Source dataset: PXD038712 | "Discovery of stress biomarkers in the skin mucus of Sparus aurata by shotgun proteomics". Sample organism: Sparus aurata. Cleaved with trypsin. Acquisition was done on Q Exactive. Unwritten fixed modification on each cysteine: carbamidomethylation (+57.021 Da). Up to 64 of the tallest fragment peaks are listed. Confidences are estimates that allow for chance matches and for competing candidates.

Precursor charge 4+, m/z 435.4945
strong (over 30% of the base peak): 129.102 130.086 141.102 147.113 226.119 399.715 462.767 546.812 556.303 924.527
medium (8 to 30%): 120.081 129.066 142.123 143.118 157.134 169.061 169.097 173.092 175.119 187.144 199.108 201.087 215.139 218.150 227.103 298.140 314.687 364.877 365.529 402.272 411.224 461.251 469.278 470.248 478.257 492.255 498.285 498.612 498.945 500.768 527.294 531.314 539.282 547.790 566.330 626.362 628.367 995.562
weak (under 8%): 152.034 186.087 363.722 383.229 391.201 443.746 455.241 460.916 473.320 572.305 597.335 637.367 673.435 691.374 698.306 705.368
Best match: RAVAREDANKPEALAK, 99%
PTMs: none
Elemental formula: C73H127N25O24
Calculated mass: 1737.9486 Da
Precursor error: +0.2 ppm
Intensity explained: 41%
From protein: Heteroous nuclear ribonucleoprotein A0 (HNRNPA0, A0A671YDI5)
Taxon: Sparus aurata
Neutral mass: 1737.949 Da
Labelled peaks: 147.113: y1; 218.150: y2; 402.272: y4; 531.314: y5; 628.367: y6; 314.687: y6^2; 399.715: b7^2; 492.255: b9^2; 556.303: b10^2; 470.248: b13^3; 129.102: y1-H2O; 130.086: y1-NH3; 391.201: b7-NH3^2; 547.790: b10-NH3^2; 298.140: int(PEA); 411.224: int(PEAL)
Another precursor seems to contribute: ITPAPVRPSGPSK/3 at m/z 436.25, with 215.139: b2; 383.229: b4; 572.305: y6; 924.527: y9; 995.562: y10